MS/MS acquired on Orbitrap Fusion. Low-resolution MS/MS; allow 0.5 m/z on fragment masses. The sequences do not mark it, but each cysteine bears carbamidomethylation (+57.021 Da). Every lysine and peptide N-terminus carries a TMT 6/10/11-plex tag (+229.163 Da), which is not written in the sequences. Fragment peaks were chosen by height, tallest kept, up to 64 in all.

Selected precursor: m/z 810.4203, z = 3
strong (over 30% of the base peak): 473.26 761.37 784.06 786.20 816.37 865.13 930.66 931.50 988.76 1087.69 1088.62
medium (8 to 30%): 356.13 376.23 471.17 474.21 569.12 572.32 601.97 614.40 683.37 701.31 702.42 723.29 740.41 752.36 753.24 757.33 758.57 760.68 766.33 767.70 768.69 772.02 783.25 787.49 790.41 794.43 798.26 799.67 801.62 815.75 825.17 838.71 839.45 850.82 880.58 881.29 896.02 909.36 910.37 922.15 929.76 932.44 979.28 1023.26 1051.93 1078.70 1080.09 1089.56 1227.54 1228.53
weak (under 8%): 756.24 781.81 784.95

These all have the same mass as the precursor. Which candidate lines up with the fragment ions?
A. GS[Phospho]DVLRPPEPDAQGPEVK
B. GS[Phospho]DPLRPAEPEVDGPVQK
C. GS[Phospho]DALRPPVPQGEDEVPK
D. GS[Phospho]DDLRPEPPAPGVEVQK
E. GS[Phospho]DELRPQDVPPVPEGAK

Best fit: C
Matched b and y ions stand at 11 for A, 6 for B, 18 for C, 6 for D and 8 for E.

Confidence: very high
Assignments:
y15++ 931.50
y12++ 761.37
y2 473.26
y5 816.37
y16++ 988.76
b14++ 865.13
b3 569.12
b3-H3PO4 471.17
b9++ 601.97
y4 701.31
b15-H3PO4++ 880.58
b15++ or b16-H3PO4++ 929.76
b6 909.36
y1 376.23
b13-H3PO4++ 758.57
y9 1227.54
y9++ 614.40
y2 isotope 474.21
y4-H2O 683.37
y3 572.32
b6 isotope 910.37
b2-H3PO4 356.13
y9 isotope 1228.53